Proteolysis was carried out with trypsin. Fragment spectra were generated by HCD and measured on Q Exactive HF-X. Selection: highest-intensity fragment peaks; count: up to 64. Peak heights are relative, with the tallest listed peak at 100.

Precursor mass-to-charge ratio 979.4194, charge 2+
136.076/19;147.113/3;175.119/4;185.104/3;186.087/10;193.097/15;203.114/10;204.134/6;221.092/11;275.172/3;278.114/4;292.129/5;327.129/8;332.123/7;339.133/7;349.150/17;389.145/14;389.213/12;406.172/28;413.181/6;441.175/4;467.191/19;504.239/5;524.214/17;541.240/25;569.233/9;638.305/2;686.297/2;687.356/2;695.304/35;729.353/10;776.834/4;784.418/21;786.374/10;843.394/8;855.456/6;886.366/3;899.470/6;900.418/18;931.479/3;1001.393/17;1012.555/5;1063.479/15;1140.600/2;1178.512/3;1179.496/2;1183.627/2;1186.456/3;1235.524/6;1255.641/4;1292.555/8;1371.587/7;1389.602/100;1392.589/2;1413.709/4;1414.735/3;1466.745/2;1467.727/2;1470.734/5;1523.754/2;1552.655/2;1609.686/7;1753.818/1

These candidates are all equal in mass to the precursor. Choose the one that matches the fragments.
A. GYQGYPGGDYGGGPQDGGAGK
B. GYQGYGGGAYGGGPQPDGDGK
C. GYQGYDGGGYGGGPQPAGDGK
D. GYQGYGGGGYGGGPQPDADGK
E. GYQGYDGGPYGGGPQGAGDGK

A
Ion types: b and y; matched: 22 for A, 11 for B, 11 for C, 11 for D and 17 for E.

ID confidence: 99%
Fragment annotation: 136.08 immonium Y, 147.11 y(1), 186.09 int QG, 193.10 a(2), 204.13 y(2), 221.09 b(2), 275.17 y(3), 278.11 int YGG, 292.13 int YQ, 327.13 int PGGD, 332.12 b(3)-17, 349.15 b(3), 389.15 b(4)-17, 389.21 y(5), 406.17 b(4), 504.24 y(6), 541.24 a(5), 569.23 b(5), 686.30 y(16)-18^2, 695.30 y(16)^2, 729.35 y(8), 776.83 y(17)^2, 786.37 y(9), 843.39 y(10), 900.42 y(11), 1063.48 y(12), 1178.51 y(13), 1235.52 y(14), 1292.56 y(15), 1371.59 y(16)-18, 1389.60 y(16), 1552.66 y(17), 1609.69 y(18)